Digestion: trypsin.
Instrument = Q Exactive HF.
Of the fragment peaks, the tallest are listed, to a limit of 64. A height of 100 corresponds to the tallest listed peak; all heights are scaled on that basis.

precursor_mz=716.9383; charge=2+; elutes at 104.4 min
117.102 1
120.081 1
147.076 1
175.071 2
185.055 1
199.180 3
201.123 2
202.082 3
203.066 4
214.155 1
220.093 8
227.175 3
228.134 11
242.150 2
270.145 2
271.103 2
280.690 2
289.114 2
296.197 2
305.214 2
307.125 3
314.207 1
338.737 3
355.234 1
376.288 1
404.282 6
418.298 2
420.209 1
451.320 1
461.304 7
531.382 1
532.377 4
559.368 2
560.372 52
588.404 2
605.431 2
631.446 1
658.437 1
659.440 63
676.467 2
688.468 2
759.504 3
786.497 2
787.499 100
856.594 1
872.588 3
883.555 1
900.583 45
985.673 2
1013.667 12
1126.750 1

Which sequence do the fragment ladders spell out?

The precursor ion (m/z 716.9383, charge 2+) has a neutral mass of 1431.862 Da.

Series: y; read from: C-terminus; start: water plus a proton (19.018):
y2 220.093: +201.075 = a gap consistent with N + S
y3 307.125: +87.032 = S
y4 420.209: +113.084 = L/I
Delta mass, final y ion to intact peptide (MH+): 1012.66 = an open gap

The b series is read from the N-terminus and starts from a proton (1.007):
b1 404.282: +403.275 = V with the terminal +304.21
b2 461.304: +57.022 = G
b3 560.372: +99.068 = V
b4 659.440: +99.068 = V
b5 787.499: +128.059 = Q
b6 900.583: +113.084 = L/I
b7 1013.667: +113.084 = L/I
b8 1126.750: +113.083 = L/I
Gap from the last b ion to MH+ - H2O: 288.11 = a gap consistent with C(+57.02) + Q

Together the steps give [TMTpro]-VGVVQLLLS<gap 201.075>, with each open stretch written as its mass. Leu and Ile weigh the same, so both are written L.

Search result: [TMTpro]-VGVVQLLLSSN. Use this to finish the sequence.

Gap 201.075 -> SN (201.075)
The whole peptide comes to 1431.862 Da, against 1431.862 measured.

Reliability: confident, 99%
Fragment annotation: internal SS-CO 147.076; internal SS 175.071; internal LL-CO 199.180; internal LS 201.123; y2-H2O 202.082; y2-NH3 203.066; internal QL-CO 214.155; y2 220.093; internal LL 227.175; internal VQ 228.134; internal QL 242.150; y3-H2O 289.114; internal LLS-H2O 296.197; tag ion 305.214; y3 307.125; internal LLS 314.207; internal QLL 355.234; a1 376.288; b1 404.282; y4 420.209; b2 461.304; a3 532.377; b3 560.372; a4 631.446; b4 659.440; a5 759.504; b5 787.499; a6 872.588; b6-NH3 883.555; b6 900.583; a7 985.673; b7 1013.667; b8 1126.750